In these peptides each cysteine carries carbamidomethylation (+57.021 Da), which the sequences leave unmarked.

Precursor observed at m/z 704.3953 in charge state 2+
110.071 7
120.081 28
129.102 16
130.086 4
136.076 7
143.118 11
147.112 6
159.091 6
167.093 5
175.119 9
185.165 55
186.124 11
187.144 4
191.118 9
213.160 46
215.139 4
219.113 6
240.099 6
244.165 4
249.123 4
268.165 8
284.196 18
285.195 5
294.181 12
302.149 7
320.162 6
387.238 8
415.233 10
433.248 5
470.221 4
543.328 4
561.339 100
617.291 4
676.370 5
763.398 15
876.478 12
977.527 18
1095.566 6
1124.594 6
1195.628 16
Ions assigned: y1 +K (147.112); y2 +F (294.181); y5 +PGL (561.339); y6 +D (676.370); y7 +S (763.398); y8 +L (876.478); y9 +T (977.527); y10 +F (1124.594); y11 +A (1195.628); b2 +IV (213.160); b3 +A (284.196); y1-H2O (129.102); y1-NH3 (130.086); a2 (185.165); int. TL-CO (187.144); int. AF-CO (191.118); int. TL (215.139); int. AF (219.113); int. FT (249.123); int. PGL (268.165); int. AFT-H2O (302.149); int. AFT (320.162); int. PGLF (415.233); imm. F (120.081)
Best match: IVAFTLSDPGLFK, probability 99%
Molecular formula: C68H106N14O18 | Calculated monoisotopic mass: 1406.7810 Da | Precursor mass error: -3.5 ppm | Measured neutral mass: 1406.776 Da | Order not shown by the fragments: I1-V2, P9-L11

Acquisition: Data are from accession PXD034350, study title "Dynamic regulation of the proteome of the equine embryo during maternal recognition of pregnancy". Material from Equus caballus was analysed. The digest was prepared with trypsin. Instrument used: Q Exactive HF. Fragmentation used: HCD.